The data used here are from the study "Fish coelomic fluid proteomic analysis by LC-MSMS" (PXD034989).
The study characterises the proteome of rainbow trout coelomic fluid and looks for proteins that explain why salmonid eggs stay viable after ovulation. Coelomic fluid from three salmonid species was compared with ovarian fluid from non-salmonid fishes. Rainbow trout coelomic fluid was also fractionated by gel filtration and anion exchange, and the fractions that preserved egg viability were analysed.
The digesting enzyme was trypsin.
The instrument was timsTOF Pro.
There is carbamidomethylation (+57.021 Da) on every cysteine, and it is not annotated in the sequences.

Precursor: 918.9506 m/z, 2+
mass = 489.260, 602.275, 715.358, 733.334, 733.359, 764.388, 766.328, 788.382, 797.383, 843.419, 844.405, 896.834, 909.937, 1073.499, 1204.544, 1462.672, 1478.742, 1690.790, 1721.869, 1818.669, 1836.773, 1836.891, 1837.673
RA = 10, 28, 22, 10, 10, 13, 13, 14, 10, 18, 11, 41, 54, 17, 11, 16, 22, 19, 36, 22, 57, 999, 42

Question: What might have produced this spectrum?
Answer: DKDKDLQTEFQNIDK
Estimated probability: 99%

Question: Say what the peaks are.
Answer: 489.260: y_4, 764.388: y_6, 1478.742: y_12, 797.383: y_13 2+, 1721.869: y_14, 602.275: b_5, 715.358: b_6, 843.419: b_7, 1073.499: b_9, 1462.672: b_12, 788.382: b_13 2+, 1690.790: b_14, 909.937: precursor-H2O 2+, 1836.891: precursor

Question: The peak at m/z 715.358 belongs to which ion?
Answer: The ion at m/z 715.358 is b_6, corresponding to the first 6 residues (DKDKDL), charge 1+.

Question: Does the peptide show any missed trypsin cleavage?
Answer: Total missed: 2 (after K2 and K4).

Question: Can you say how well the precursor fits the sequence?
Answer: With a calculated m/z of 918.9523, the error comes to -1.9 ppm.

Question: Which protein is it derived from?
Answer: Uncharacterized protein LOC109045318 (LOC109045318, A0A9Q9UWZ2, Cyprinus carpio), residues 159 to 173.